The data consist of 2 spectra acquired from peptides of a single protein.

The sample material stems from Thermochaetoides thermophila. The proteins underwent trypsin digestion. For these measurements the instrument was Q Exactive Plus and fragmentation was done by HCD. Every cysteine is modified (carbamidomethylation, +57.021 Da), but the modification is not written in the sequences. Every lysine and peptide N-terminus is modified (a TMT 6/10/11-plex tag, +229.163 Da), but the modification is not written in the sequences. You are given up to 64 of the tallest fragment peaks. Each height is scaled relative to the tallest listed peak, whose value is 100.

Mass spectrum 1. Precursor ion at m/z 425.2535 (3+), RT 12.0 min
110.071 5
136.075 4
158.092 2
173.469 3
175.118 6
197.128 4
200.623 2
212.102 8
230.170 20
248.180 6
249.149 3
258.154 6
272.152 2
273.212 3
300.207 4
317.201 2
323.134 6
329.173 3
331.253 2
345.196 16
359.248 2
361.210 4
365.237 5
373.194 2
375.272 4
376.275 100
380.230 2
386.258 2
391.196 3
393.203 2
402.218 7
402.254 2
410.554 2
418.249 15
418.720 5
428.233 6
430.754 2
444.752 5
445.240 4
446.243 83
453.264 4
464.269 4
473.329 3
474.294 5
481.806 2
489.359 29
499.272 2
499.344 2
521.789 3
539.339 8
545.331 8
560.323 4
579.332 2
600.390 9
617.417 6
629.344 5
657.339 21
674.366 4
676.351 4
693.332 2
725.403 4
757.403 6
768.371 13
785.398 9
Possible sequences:
  DTPNQIK - 99%
Peak labels:
110.071 5 ?
136.075 4 ?
158.092 2 ?
173.469 3 ?
175.118 6 ?
197.128 4 ?
200.623 2 ?
212.102 8 int(PN)
230.170 20 cleaved tag
248.180 6 ?
249.149 3 ?
258.154 6 ?
272.152 2 ?
273.212 3 ?
300.207 4 ?
317.201 2 a1
323.134 6 ?
329.173 3 ?
331.253 2 ?
345.196 16 b1
359.248 2 y1-17
361.210 4 ?
365.237 5 ?
373.194 2 ?
375.272 4 ?
376.275 100 y1
380.230 2 ?
386.258 2 ?
391.196 3 ?
393.203 2 ?
402.218 7 ?
402.254 2 ?
410.554 2 ?
418.249 15 a2
418.720 5 ?
428.233 6 b2-18
430.754 2 ?
444.752 5 ?
445.240 4 ?
446.243 83 b2
453.264 4 ?
464.269 4 ?
473.329 3 ?
474.294 5 ?
481.806 2 ?
489.359 29 y2
499.272 2 ?
499.344 2 ?
521.789 3 ?
539.339 8 ?
545.331 8 ?
560.323 4 ?
579.332 2 ?
600.390 9 y3-17
617.417 6 y3
629.344 5 a4
657.339 21 b4
674.366 4 ?
676.351 4 ?
693.332 2 ?
725.403 4 ?
757.403 6 a5
768.371 13 b5-17
785.398 9 b5

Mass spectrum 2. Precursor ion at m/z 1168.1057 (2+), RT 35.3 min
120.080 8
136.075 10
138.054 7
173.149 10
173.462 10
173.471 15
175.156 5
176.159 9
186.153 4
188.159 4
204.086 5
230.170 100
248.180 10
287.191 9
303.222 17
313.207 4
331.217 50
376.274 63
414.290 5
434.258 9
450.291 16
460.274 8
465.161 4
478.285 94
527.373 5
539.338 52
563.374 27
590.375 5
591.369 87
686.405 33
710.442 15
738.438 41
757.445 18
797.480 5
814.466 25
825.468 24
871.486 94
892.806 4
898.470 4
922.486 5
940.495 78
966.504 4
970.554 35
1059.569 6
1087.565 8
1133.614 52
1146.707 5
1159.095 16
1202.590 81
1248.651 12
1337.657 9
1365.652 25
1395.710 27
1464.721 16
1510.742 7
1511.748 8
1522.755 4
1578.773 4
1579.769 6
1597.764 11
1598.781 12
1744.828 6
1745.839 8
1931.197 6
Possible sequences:
  TFIFSDFDYVGGAFYK - 99%
Peak labels:
120.080 8 imm. F
136.075 10 imm. Y
138.054 7 ?
173.149 10 ?
173.462 10 ?
173.471 15 ?
175.156 5 ?
176.159 9 ?
186.153 4 ?
188.159 4 ?
204.086 5 ?
230.170 100 cleaved tag
248.180 10 ?
287.191 9 ?
303.222 17 a1
313.207 4 ?
331.217 50 b1
376.274 63 y1
414.290 5 ?
434.258 9 ?
450.291 16 a2
460.274 8 b2-18
465.161 4 int(SDFD)
478.285 94 b2
527.373 5 ?
539.338 52 y2
563.374 27 a3
590.375 5 ?
591.369 87 b3
686.405 33 y3
710.442 15 a4
738.438 41 b4
757.445 18 y4
797.480 5 ?
814.466 25 y5
825.468 24 b5
871.486 94 y6
892.806 4 ?
898.470 4 ?
922.486 5 b6-18
940.495 78 b6
966.504 4 ?
970.554 35 y7
1059.569 6 a7
1087.565 8 b7
1133.614 52 y8
1146.707 5 ?
1159.095 16 p-18^2
1202.590 81 b8
1248.651 12 y9
1337.657 9 a9
1365.652 25 b9
1395.710 27 y10
1464.721 16 b10
1510.742 7 y11
1511.748 8 y11 13C
1522.755 4 ?
1578.773 4 b12
1579.769 6 y12-18
1597.764 11 y12
1598.781 12 y12 13C
1744.828 6 y13
1745.839 8 y13 13C
1931.197 6 ?

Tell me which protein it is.
Tryptophan--tRNA ligase, cytoplasmic (CTHT_0061760, G0SFE5, Chaetomium thermophilum).

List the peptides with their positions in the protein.
TFIFSDFDYVGGAFYK (174-189), DTPNQIK (306-312).

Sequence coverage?
Sequence coverage: 23/492 residues, 5%.